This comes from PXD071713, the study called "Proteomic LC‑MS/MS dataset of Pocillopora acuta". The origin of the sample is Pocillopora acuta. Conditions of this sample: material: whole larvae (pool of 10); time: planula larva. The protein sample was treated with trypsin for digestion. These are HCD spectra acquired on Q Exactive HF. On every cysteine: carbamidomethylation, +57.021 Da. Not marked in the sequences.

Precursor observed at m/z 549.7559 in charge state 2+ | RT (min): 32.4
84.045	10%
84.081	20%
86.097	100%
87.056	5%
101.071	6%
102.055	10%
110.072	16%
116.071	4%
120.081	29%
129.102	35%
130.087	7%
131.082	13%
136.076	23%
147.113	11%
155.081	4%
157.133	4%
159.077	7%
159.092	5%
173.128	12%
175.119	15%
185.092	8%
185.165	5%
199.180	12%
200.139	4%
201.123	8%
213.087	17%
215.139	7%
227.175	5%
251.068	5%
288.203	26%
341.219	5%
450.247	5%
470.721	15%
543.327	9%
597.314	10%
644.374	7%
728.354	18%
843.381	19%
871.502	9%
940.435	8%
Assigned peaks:
  175.12 y(1)
  450.25 y(3)
  597.31 y(4)
  728.35 y(5)
  843.38 y(6)
  940.44 y(7)
  470.72 y(7)++
  159.08 b(2)
  131.08 a(2)
  84.05 imm Q-NH3
  101.07 imm Q
  120.08 imm F
Ranking: {"SAPDMFQFR": "high, 99%"}
PTMs: none
Elemental formula: C49H71N13O14S
Error: +0.8 ppm
Intensity explained: 29%
Cleavages seen: 6 of 8
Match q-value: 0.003
Protein match: Uncharacterized protein (pdam_00001018, A0A3M6T619)
Protein positions: 2017-2025
Neutral mass: 1097.497 Da
Stretches of unproven order: S1-A2, Q7-F8